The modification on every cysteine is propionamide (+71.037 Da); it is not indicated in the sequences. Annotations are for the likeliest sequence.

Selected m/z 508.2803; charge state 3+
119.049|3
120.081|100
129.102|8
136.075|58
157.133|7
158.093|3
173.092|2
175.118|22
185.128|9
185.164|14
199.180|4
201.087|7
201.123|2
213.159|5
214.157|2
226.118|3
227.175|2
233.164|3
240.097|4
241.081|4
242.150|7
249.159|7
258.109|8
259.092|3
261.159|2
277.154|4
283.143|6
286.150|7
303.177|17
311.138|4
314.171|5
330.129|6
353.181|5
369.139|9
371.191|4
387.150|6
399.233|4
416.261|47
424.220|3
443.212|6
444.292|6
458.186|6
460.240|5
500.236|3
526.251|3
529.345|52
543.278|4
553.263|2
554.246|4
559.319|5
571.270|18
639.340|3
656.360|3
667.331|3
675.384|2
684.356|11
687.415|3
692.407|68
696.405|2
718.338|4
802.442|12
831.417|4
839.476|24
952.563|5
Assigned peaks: 120.081 immonium F, 692.407 y5, 136.075 immonium Y, 529.345 y4, 416.261 y3, 839.476 y6, 175.118 y1, 571.270 b5, 303.177 y2, 684.356 b6, 369.139 internal EEQ-H2O, 185.128 b2, 258.109 internal EQ, 157.133 a2, 286.150 y2-NH3, 249.159 internal YL-CO, 201.087 internal AE, 242.150 internal QL, 283.143 internal FY-CO, 330.129 internal AEE, 387.150 internal EEQ, 443.212 b4, 458.186 internal AEEQ, 353.181 internal EQL-H2O, 952.563 y7, 314.171 b3, 831.417 b7, 240.097 internal EQ-H2O, 277.154 internal YL, 371.191 internal EQL, 199.180 internal LL-CO, 399.233 y3-NH3, 241.081 internal EE-H2O, 543.278 a5, 554.246 b5-NH3, 311.138 internal FY, 424.220 internal LFY, 233.164 internal LF-CO, 500.236 internal EEQL, 656.360 a6, 259.092 internal EE, 158.093 y1-NH3, 667.331 b6-NH3, 214.157 internal QL-CO, 173.092 internal AE-CO, 553.263 b5-H2O, 261.159 internal LF, 675.384 y5-NH3, 227.175 internal LL
Sequence: IAEEQLFYLLQR
Certainty: near certain
Competing matches: nothing close
Theoretical neutral mass: 1521.8191 Da

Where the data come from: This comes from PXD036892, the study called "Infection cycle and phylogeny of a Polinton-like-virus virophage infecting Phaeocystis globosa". Experimental condition: method: Q Exactive HF. Enzymatic digestion was performed using trypsin. Fragment ions were generated by HCD.